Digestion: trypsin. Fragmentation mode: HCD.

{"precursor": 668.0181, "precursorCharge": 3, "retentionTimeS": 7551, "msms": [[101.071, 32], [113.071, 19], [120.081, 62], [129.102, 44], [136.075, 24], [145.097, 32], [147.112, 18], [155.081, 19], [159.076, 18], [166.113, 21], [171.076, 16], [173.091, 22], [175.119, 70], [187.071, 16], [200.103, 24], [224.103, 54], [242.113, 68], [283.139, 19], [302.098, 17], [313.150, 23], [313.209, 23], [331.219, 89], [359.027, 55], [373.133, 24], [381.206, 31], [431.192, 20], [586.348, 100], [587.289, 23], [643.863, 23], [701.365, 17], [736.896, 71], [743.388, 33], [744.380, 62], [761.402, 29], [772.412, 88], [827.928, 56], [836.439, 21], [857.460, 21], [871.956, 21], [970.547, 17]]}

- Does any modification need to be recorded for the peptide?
  Modifications to report: none.

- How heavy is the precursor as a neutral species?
  The value is 2001.032 Da, the product of (m/z − 1.00728) and 3.

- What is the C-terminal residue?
  It is arginine (R).

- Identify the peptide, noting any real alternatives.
  ASTAQAGEDAILLPFADRR 99%

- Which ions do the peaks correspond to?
  101.071 -> immonium Q; 120.081 -> immonium F; 145.097 -> int(TA-CO); 155.081 -> int(TA-H2O); 159.076 -> b2+; 166.113 -> y2++; 173.091 -> int(TA); 175.119 -> y1+; 187.071 -> int(GE); 200.103 -> int(AQ); 242.113 -> b3-H2O+; 302.098 -> int(GED); 313.150 -> b4-H2O+; 313.209 -> y2-H2O+; 331.219 -> y2+; 373.133 -> int(AGED); 381.206 -> y6++; 431.192 -> int(PFAD); 586.348 -> y10++; 587.289 -> int(PFADR); 643.863 -> y11++; 736.896 -> y13++; 743.388 -> y6-H2O+; 744.380 -> y6-NH3+; 761.402 -> y6+; 772.412 -> y14++; 827.928 -> y15-NH3++; 836.439 -> y15++; 857.460 -> y7-NH3+; 871.956 -> y16++; 970.547 -> y8-NH3+

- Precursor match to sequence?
  Expected m/z 668.0166; deviation +2.3 ppm.

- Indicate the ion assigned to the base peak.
  The peak at m/z 586.348 is the ion y10++, which here means the last 10 residues (AILLPFADRR), charge 2+.

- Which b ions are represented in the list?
  b2.